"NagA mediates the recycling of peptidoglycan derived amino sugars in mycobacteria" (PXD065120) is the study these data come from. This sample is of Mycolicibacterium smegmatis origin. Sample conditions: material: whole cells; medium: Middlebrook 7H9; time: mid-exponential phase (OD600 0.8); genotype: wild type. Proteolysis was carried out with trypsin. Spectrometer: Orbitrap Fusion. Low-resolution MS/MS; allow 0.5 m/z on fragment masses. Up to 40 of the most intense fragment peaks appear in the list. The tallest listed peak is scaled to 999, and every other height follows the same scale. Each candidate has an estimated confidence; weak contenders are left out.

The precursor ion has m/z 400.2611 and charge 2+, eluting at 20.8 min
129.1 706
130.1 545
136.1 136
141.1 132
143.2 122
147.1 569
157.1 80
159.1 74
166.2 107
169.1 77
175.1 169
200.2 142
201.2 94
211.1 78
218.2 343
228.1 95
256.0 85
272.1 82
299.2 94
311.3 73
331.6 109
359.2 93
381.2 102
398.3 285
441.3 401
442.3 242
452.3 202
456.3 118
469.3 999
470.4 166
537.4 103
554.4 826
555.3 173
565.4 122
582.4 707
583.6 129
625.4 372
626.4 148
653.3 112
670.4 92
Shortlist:
#1 RAVAALAK (high)
PTMs: none
Calculated monoisotopic mass: 798.5076 Da
Precursor error: +0.1 ppm
Backbone bonds with an ion: 5 of 7
Explained peaks:
y1	147.1
y2	218.2
b2	228.1
b4	398.3
b5	469.3
b6	582.4
b7	653.3
y5-NH3	456.3
b2-NH3	211.1
b4-NH3	381.2
b5-NH3	452.3
b6-NH3	565.4
a1	129.1
a3	299.2
a2 or y2-H2O	200.2
b5 isotope	470.4
b6 isotope	583.6